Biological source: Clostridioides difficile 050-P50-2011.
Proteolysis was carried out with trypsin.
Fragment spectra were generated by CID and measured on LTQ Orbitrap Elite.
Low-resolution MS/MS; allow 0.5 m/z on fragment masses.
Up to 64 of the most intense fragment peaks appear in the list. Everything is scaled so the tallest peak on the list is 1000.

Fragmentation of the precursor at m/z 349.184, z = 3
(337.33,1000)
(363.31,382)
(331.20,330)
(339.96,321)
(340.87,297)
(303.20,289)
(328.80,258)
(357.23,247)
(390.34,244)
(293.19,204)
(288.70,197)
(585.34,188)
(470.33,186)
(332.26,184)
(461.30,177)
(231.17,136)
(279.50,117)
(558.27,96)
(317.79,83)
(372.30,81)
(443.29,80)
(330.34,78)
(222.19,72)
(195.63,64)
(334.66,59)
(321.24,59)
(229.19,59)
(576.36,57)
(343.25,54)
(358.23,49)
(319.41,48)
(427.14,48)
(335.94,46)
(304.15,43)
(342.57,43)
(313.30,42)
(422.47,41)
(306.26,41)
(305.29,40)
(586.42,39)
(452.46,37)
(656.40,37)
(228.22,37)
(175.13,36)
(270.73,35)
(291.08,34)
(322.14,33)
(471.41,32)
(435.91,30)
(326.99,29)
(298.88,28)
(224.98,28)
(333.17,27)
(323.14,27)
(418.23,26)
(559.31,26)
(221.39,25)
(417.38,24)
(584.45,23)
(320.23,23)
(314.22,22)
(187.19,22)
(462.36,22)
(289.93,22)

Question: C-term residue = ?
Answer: Residue: arginine (R).

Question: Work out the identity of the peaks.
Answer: b(7)-H2O^2 at 363.31, y(2) at 303.20, b(6)^2 at 328.80, b(3) at 357.23, y(3) at 390.34, b(5)^2 at 293.19, y(5)^2 at 288.70, b(5) at 585.34, b(4) at 470.33, y(4) at 461.30, y(4)^2 at 231.17, y(5)-H2O at 558.27, b(7)^2 or y(3)-H2O at 372.30, y(4)-H2O at 443.29, y(5) at 576.36, b(3) iso1 at 358.23, b(5) iso1 at 586.42, b(6) at 656.40, b(2) at 228.22, y(1) at 175.13, b(4) iso1 at 471.41, y(4) iso1 at 462.36

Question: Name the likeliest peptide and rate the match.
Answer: RAEIDASQR - very strong

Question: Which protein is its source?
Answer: Stage V sporulation protein B (spoVB, A0AAX3H1H7), residues 219 to 227; number of other genes with the same peptide: 2.

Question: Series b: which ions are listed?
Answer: b2, b3, b4, b5 and b6.

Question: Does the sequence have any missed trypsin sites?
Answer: Number missed: 1, directly after R1.

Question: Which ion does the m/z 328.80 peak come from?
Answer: m/z 328.80 = b(6)^2; the first 6 residues (RAEIDA), charge 2+.